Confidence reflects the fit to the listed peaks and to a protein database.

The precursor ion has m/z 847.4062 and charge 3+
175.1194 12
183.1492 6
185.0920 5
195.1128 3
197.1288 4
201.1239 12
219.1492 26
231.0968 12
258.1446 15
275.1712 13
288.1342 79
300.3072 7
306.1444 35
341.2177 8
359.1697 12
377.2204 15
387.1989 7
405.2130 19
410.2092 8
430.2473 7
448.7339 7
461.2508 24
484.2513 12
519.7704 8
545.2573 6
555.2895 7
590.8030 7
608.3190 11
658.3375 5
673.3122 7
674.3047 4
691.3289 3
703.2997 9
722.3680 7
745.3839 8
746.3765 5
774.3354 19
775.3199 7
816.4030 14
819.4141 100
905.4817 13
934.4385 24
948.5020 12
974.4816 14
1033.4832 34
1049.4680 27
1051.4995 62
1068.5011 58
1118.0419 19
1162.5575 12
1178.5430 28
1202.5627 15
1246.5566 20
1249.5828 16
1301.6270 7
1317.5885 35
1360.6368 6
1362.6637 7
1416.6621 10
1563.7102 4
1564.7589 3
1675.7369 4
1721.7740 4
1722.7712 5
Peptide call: ASFVASENRTDISLDDPNFWQK
Match confidence: secure, 99%
Modified residues: none | Theoretical neutral mass: 2539.1979 Da | Precursor error: -0.5 ppm | Explained intensity: 56% | Backbone bonds with an ion: 12 of 21 | Protein's organism: Mus musculus | Measured neutral mass: 2539.197 Da
Interpreted peaks: y(2) 275.1712, y(3) 461.2508, y(4) 608.3190, y(5) 722.3680, y(6) 819.4141, y(6)^2 410.2092, y(7) 934.4385, y(8) 1049.4680, y(9) 1162.5575, y(10) 1249.5828, y(11) 1362.6637, y(18)^2 1068.5011, y(19)^2 1118.0419, b(3) 306.1444, b(4) 405.2130, b(11) 1178.5430, b(14)^2 746.3765, y(2)-17 258.1446, b(3)-18 288.1342, b(4)-18 387.1989, b(13)-18 1360.6368, a(4) 377.2204, internal IS 201.1239, internal PNF 359.1697, internal PNFWQ 673.3122

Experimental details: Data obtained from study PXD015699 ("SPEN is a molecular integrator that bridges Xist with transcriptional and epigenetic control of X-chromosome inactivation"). Biological source: Mus musculus. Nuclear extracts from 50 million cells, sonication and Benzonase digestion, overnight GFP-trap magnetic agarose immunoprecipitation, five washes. Sample details: material: nuclear extract; extract: GFP-trap immunoprecipitate. The protein sample was treated with trypsin for digestion. The fragmentation method was HCD, and the measurements were made on Q Exactive HF-X.